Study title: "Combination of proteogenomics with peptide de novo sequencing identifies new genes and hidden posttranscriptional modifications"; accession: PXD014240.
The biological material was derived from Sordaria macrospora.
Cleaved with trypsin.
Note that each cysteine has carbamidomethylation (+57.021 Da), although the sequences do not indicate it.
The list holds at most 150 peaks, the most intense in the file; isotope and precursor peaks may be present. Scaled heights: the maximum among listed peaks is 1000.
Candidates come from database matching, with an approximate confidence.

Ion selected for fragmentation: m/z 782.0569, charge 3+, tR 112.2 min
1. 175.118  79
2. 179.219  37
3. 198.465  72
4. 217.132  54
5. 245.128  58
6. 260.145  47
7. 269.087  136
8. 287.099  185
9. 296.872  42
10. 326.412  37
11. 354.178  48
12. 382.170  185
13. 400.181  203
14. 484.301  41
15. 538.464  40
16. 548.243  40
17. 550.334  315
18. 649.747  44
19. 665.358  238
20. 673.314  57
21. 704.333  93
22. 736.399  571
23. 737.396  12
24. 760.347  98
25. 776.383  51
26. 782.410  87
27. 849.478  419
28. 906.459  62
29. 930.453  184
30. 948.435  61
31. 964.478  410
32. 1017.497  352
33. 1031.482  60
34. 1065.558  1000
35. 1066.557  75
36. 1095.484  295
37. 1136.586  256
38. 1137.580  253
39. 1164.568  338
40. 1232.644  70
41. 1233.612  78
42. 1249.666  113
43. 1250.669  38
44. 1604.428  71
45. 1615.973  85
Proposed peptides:
1. MKESLDPFM[Oxidation]LATDLADYLVR 0.98
Mods: oxidation on M9
Elemental formula: C104H166N24O33S2
Precursor error: -0.1 ppm
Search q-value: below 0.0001
From protein: argininosuccinate lyase (SMACR_03590, A0A8S9A7M6)
Taxon: Sordaria macrospora
Neutral mass: 2343.149 Da
Order taken from the database: M1-K2, E3-D6, P7-F8, T12-D13, Y17-V19
Labelled peaks: 175.12 is y1, 217.13 is int(PF-CO), 245.13 is int(PF), 260.15 is b2, 548.24 is b9²⁺, 550.33 is y4, 665.36 is y5, 704.33 is b6, 736.40 is y6, 737.40 is y6 M+1, 776.38 is p-NH3³⁺, 849.48 is y7, 930.45 is b8-H2O, 948.44 is b8, 1031.48 is b9-CH4SO, 1065.56 is y9, 1066.56 is y9 M+1, 1095.48 is b9, 1136.59 is y10, 1137.58 is y10 M+1, 1232.64 is y11-NH3, 1249.67 is y11, 1250.67 is y11 M+1